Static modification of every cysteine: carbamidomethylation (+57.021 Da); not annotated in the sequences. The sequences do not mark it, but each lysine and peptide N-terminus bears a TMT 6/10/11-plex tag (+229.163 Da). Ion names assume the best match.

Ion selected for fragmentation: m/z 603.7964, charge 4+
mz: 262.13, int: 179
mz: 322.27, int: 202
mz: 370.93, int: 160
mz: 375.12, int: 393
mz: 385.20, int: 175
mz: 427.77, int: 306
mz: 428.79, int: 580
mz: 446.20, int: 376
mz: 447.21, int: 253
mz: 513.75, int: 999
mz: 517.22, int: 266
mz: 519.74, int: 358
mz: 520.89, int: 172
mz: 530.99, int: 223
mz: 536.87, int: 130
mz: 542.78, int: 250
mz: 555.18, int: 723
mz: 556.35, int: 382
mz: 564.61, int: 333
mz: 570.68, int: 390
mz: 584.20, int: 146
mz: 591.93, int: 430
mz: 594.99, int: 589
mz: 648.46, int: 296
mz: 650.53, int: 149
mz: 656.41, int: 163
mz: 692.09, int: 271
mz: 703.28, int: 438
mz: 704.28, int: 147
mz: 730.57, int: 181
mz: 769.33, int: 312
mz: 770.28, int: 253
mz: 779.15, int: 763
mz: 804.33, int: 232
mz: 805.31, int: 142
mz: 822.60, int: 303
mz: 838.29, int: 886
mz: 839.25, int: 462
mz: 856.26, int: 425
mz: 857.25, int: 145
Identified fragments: nothing assigned
Match: not identified
Precursor neutral mass: 2411.156 Da

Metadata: The analysed material came from Homo sapiens. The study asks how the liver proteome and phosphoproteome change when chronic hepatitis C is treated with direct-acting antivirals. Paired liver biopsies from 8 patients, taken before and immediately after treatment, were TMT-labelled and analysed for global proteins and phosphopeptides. Experimental condition: material: liver biopsy; clinical group: chronic hepatitis C virus infection; treatment: before and after direct-acting antiviral therapy mixed in TMT plex. The instrument used was Orbitrap Fusion. Expect fragment mass errors of up to 0.5 m/z.